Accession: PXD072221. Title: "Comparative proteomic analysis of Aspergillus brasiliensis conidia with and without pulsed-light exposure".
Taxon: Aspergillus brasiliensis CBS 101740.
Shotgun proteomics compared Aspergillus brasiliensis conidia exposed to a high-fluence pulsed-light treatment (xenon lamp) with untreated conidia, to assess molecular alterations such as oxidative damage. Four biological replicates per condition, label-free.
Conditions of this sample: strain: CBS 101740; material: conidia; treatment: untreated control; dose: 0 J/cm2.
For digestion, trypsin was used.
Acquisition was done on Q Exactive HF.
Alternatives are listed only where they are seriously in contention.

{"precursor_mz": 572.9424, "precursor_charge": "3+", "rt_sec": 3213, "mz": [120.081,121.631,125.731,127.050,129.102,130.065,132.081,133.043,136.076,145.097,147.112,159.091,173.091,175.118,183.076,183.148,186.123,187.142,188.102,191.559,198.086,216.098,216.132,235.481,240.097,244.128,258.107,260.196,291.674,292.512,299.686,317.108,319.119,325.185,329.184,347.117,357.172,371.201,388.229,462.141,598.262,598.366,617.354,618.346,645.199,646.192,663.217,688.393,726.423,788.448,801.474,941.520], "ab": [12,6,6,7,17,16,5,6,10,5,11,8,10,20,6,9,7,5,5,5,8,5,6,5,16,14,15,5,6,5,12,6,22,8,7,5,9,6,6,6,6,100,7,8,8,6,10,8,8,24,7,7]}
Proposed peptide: C(+57.02)WDNSLNTQPLNVR
Match probability: 0.99
Modifications: carbamidomethylation on C1
Monoisotopic mass: 1715.8050 Da
Mass error: +0.2 ppm
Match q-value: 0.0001
Protein match: Oxidoreductase molybdopterin-binding domain-containing protein (ASPBRDRAFT_173972, A0A1L9UNY7)
Residues: 487-500
Stretches of unproven order: C1-W2, N4-S5, N7-T8, P10-L11, N12-V13
Explained peaks: 133.043 [a1] | 159.091 [imm. W] | 175.118 [y1] | 188.102 [int. NT-CO] | 198.086 [int. NT-H2O] | 216.098 [int. NT] | 299.686 [y5^2+] | 317.108 [int. DNS] | 319.119 [a2] | 325.185 [int. PLN] | 347.117 [b2] | 371.201 [y3-NH3] | 388.229 [y3] | 462.141 [b3] | 598.366 [y5] | 646.192 [b5-NH3] | 663.217 [b5] | 726.423 [y6] | 941.520 [y8]